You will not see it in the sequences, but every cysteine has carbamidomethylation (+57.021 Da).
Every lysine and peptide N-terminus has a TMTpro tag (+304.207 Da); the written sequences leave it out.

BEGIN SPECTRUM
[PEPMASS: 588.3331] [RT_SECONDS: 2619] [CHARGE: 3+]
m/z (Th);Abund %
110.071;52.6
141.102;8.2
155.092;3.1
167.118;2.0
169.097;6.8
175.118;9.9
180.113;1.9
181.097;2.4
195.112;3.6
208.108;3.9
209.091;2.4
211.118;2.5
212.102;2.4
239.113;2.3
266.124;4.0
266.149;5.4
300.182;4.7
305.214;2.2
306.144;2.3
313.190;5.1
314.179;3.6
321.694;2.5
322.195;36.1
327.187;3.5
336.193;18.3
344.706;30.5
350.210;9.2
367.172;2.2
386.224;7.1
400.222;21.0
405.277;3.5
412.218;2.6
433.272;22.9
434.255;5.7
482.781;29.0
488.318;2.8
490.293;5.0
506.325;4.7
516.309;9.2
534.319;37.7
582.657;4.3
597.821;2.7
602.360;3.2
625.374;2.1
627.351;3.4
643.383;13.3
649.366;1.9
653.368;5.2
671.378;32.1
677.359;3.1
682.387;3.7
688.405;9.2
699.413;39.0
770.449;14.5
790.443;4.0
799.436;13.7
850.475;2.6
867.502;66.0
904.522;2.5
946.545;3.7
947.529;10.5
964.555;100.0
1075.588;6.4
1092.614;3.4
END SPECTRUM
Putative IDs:
#1 QTHQPPAPNSLIR (near certain, 99%)
Chemical formula: C71[13C]7H128N22[15N]2O22
Monoisotopic mass: 1761.9811 Da
Precursor error: -2.0 ppm
Share of listed intensity explained: 81%
Backbone bonds with an ion: 10 of 12
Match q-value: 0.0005
Source protein: Complement C1q subcomponent subunit C (C1QC, P02747)
Protein positions: 127-139
Organism: Homo sapiens
Measured neutral mass: 1761.977 Da
Residues the ladder does not order: S10-I12
Assigned peaks: 175.118 [y1] | 488.318 [y4] | 602.360 [y5] | 699.413 [y6] | 350.210 [y6++] | 770.449 [y7] | 867.502 [y8] | 434.255 [y8++] | 964.555 [y9] | 482.781 [y9++] | 1092.614 [y10] | 433.272 [b1] | 534.319 [b2] | 671.378 [b3] | 336.193 [b3++] | 799.436 [b4] | 400.222 [b4++] | 682.387 [y6-NH3] | 850.475 [y8-NH3] | 946.545 [y9-H2O] | 947.529 [y9-NH3] | 1075.588 [y10-NH3] | 516.309 [b2-H2O] | 653.368 [b3-H2O] | 327.187 [b3-H2O++] | 405.277 [a1] | 506.325 [a2] | 643.383 [a3] | 582.657 [precursor-NH3+++] | 141.102 [int. PA-CO] | 167.118 [int. PP-CO] | 169.097 [int. PA] | 195.112 [int. PP] | 211.118 [int. TH-CO] | 212.102 [int. PN] | 239.113 [int. TH] | 266.124 [int. HQ] | 266.149 [int. PPA] | 367.172 [int. THQ] | 412.218 [int. PNSL] | 110.071 [Imm-H] | 305.214 [whole tag]

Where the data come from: Taxon: Homo sapiens. Proteins were digested with trypsin. For these measurements the instrument was Orbitrap Exploris 480 and fragmentation was done by HCD.